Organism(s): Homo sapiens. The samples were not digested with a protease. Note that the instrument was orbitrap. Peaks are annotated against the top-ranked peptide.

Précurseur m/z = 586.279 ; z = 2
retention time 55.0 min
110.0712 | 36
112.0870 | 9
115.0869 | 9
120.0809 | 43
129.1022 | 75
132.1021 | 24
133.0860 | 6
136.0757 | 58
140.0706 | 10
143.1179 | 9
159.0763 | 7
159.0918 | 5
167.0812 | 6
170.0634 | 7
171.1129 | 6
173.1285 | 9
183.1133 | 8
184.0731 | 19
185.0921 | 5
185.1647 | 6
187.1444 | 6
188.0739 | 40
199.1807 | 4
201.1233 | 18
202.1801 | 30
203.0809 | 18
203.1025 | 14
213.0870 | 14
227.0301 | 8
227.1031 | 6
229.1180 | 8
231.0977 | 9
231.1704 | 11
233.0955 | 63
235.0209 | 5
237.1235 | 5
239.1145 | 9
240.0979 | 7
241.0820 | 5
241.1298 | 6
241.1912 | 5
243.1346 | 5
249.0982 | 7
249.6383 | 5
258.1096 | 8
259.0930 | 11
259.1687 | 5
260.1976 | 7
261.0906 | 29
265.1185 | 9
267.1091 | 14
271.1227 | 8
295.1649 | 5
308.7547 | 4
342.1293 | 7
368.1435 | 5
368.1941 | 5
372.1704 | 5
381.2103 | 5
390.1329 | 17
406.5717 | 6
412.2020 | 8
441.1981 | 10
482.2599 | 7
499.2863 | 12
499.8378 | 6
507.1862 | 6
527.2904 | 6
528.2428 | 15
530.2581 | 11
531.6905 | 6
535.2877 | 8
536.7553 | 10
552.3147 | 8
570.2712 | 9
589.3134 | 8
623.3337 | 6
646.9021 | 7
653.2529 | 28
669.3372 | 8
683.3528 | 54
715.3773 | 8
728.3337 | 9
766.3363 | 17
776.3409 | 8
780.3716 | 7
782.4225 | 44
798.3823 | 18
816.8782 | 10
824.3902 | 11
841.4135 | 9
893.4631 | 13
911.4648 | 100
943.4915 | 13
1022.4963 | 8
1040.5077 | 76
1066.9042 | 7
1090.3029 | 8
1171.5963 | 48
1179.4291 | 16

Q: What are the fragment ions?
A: 112.0870 is imm. R-NH3; 132.1021 is y1; 136.0757 is imm. Y; 233.0955 is a2; 261.0906 is b2; 295.1649 is y2; 390.1329 is b3; 535.2877 is y4-NH3; 552.3147 is y4; 683.3528 is y5; 776.3409 is b6; 782.4225 is y6; 893.4631 is y7-H2O; 911.4648 is y7; 1022.4963 is y8-H2O; 1040.5077 is y8

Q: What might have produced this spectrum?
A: MEEVMRTYL
Estimated probability: 99%

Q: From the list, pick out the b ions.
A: b2, b3 and b6.

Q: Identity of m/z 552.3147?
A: The annotation at m/z 552.3147 is y4, which stands for the last 4 residues (RTYL), charge 1+.

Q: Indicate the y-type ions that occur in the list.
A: y1, y2, y4, y5, y6, y7 and y8.